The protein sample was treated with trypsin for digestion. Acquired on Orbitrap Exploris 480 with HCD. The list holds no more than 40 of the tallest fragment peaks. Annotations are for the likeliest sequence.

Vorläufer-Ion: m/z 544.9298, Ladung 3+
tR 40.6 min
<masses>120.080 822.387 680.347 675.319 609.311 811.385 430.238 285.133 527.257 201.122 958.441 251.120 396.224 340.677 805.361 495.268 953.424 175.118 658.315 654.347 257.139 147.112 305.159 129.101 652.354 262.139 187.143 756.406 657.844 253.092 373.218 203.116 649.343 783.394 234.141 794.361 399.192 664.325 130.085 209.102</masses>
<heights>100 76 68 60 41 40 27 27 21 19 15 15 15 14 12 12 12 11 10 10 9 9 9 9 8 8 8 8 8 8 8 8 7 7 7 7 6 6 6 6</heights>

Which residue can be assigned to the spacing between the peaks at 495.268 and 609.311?
A residue mass of 114.043, that of asparagine (N), matches the observed gap of 114.043.

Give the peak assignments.
175.118 is y1 +R; 373.218 is y3 +PT; 430.238 is y4 +G; 675.319 is y6 +MN; 822.387 is y7 +F; 953.424 is y8 +M; 285.133 is b2 +HF; 495.268 is b4 +PL; 609.311 is b5 +N; 305.159 is b5²⁺; 680.347 is b6 +A; 340.677 is b6²⁺; 811.385 is b7 +M; 527.257 is y5-NH3; 805.361 is y7-NH3; 794.361 is b7-NH3; 257.139 is a2; 652.354 is a6; 783.394 is a7; 396.224 is internal PLNA; 120.080 is immonium F

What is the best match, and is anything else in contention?
HFPLNAMFMNGPTR (prob. 0.99)